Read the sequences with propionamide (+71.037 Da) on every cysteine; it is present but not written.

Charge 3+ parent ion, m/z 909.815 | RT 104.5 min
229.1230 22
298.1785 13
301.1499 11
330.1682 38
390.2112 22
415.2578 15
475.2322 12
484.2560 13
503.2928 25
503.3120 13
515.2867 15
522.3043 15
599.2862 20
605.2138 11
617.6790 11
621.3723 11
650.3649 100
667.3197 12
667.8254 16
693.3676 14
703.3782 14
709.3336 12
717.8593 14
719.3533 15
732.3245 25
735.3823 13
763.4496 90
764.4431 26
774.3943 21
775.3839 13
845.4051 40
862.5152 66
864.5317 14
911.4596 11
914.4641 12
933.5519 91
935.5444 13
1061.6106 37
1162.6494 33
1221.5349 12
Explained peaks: 390.2112: y3+, 503.2928: y4+, 650.3649: y5+, 763.4496: y6+, 862.5152: y7+, 933.5519: y8+, 1061.6106: y9+, 1162.6494: y10+, 330.1682: b3+, 732.3245: b6+, 845.4051: b7+, 522.3043: y9-H2O++, 599.2862: b5-H2O+, 301.1499: internal TQA
Peptide: LDTLCDLYETLTITQAVIFINTR
Reliability: low
Other possibilities: LDTLCDLYETLTITQAVIFLNTR (low)
The sequence fits with Ile and with Leu.
Precursor neutral mass: 2726.423 Da

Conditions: The sample derives from Homo sapiens. Recorded for this sample: material: cerebral cortex; clinical group: Alzheimer disease; extract: sarkosyl-insoluble fraction. Protein digestion was performed with trypsin. Acquisition was done on timsTOF Pro.